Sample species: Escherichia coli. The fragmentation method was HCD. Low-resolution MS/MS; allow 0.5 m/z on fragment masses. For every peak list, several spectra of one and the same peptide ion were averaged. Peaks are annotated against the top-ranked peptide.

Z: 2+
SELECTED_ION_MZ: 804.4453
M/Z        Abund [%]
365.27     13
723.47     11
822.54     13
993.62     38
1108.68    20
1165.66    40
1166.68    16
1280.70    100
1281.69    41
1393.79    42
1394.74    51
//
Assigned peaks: y_3 at 365.27, y_9 at 993.62, y_10 at 1108.68, y_11 at 1165.66, y_12 at 1280.70, y_13 at 1393.79, y_11 iso1 at 1166.68, y_12 iso1 at 1281.69
ID: LTLN[+0.9840]GDTAVELDVL[+6.0201]K (prob. 0.90)
Formula: C64[13C]6H120N16O26; Intensity explained: 80%; Backbone bonds with an ion: 6 of 14; Protein match: Citrate synthase (gltA, P0ABH7); Protein's organism: Escherichia coli